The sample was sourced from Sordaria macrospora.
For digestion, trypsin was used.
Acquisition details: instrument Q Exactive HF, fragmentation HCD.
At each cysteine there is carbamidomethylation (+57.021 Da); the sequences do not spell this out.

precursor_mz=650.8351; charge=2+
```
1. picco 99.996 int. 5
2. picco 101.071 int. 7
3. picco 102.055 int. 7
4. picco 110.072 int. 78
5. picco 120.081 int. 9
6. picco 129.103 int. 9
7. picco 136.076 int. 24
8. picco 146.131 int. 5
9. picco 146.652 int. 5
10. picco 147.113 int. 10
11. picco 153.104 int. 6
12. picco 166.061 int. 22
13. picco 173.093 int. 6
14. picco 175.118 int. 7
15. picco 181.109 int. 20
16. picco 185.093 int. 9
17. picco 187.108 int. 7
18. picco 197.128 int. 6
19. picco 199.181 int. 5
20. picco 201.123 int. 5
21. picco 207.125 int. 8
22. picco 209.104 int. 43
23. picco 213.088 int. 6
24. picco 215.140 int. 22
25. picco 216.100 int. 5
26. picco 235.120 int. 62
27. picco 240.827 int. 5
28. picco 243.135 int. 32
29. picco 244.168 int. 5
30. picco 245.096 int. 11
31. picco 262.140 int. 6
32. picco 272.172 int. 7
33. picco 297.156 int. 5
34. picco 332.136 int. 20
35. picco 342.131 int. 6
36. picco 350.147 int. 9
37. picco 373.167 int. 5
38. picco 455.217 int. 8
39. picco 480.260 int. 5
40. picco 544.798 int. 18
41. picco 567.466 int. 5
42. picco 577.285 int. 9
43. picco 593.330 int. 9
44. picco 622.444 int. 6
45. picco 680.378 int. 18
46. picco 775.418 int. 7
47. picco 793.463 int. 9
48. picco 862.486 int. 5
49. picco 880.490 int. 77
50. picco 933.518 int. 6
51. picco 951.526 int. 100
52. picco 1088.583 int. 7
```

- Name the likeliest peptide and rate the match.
  - DPHASLSLFASR	almost certain

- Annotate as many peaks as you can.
  y9	951.53
immonium H	110.07
y8	880.49
int PH	235.12
int HA	209.10
b3-H2O	332.14
int HA-CO	181.11
y10(2+)	544.80
y6	680.38
y5	593.33
b3	350.15
y7	793.46
immonium F	120.08
a2	185.09
int PH-CO	207.13
y1	175.12
y10	1088.58
b2	213.09
y9-H2O	933.52
int SL	201.12
y4	480.26
y8-H2O	862.49

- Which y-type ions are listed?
  y1, y4, y5, y6, y7, y8, y9 and y10.

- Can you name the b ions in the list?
  b2 and b3.